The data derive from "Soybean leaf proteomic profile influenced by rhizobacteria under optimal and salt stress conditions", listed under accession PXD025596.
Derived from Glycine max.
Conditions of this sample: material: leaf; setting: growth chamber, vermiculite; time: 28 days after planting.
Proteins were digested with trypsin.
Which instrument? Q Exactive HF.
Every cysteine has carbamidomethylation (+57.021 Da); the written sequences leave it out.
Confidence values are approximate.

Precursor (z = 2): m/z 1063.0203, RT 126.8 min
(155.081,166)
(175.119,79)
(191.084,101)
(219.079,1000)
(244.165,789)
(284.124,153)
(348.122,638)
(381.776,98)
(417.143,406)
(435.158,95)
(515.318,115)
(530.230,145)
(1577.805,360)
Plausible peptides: {"M(+15.99)AESIGFESLDSLVDATVPK": 0.90}
Elemental formula: C92H149N21O34S | Bond coverage: 6 of 19 | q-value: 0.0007 | Organism: Glycine max | Order not shown by the fragments: M1-A2, G6-D15, A16-V18, P19-K20
Ion assignments:
244.17 y2 +PK
515.32 y5 +ATV
1577.81 y15
219.08 b2 +M(+15.99)A
348.12 b3 +E
435.16 b4 +S
155.08 b2-64
284.12 b3-64
417.14 b4-18
530.23 b5-18
191.08 a2